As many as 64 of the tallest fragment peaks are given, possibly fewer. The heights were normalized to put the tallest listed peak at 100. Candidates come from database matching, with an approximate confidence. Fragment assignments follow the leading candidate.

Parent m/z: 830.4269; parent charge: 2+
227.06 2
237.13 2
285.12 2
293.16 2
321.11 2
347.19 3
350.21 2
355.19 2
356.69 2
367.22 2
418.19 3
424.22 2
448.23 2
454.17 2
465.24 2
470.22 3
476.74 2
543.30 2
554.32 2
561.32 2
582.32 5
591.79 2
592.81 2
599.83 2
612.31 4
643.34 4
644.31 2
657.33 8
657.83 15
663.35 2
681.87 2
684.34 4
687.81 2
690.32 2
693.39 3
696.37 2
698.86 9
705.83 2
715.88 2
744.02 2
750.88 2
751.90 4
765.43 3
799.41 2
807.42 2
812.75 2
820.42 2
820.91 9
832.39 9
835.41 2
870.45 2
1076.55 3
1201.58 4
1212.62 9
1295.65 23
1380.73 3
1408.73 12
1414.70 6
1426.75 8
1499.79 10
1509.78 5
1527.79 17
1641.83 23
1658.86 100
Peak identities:
| m/z | ion |
|---|---|
| 347.19 | y(3) |
| 561.32 | y(5) |
| 350.21 | b(3) |
| 612.31 | b(5) |
| 1212.62 | b(10) |
| 657.33 | b(11)²⁺ |
| 1426.75 | b(12) |
| 1527.79 | b(13) |
| 476.74 | b(8)-H2O²⁺ |
| 1295.65 | b(11)-H2O |
| 1408.73 | b(12)-H2O |
| 1509.78 | b(13)-H2O |
Suggested sequence: IHVFDKETELTITN
Posterior probability: 0.99
Other possibilities: none close
Elemental formula: C74H118N18O25
Error: -7.4 ppm
Explained intensity: 25%
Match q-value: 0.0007
Observed mass: 1658.839 Da
Residues the ladder does not order: I1-V3, F4-D5, K6-E9

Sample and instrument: Digested with trypsin.